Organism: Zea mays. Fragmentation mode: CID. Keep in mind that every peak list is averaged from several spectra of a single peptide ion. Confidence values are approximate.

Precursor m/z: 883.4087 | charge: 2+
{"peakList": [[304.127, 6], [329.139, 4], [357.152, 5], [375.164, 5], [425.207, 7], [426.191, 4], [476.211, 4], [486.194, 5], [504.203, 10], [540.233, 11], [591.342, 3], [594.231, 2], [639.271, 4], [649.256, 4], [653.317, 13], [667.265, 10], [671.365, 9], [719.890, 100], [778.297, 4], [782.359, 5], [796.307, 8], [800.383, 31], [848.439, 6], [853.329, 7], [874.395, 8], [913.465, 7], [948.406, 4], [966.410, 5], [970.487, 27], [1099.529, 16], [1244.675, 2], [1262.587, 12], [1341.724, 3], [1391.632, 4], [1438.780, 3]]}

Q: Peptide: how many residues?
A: Its length is 15 residues.

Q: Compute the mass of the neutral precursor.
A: Subtract 1.00728 from the m/z and multiply the result by 2: 1764.803 Da.

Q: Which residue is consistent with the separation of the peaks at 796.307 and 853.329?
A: It works out to 57.022, which fits glycine (G) (residue mass 57.021).

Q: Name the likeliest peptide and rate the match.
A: AMTAEYEGIFLDYSR
Confidence: very high

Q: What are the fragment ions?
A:
b3+	304.13
b4-H2O+	357.15
b4+	375.16
y3+	425.21
a5+	476.21
b5-H2O+	486.19
b5+	504.20
y4+	540.23
a6+	639.27
b6-H2O+	649.26
y5+	653.32
b6+	667.27
b7-H2O+	778.30
y13++	782.36
b7+	796.31
y6+	800.38
b8+	853.33
prec-H2O++	874.40
y7+	913.47
b9-H2O+	948.41
b9+	966.41
y8+	970.49
y9+	1099.53
y10+	1262.59
y11+	1391.63

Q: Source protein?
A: Glucose-6-phosphate isomerase, cytosolic (PHI1, P49105), residues 40 to 54.

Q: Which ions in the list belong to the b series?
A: b3, b4, b5, b6, b7, b8 and b9.

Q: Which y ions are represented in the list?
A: y3, y4, y5, y6, y7, y8, y9, y10, y11 and y13.

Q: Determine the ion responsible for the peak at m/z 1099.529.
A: The ion observed at m/z 1099.529 is y9+. It represents the last 9 residues (EGIFLDYSR), charge 1+.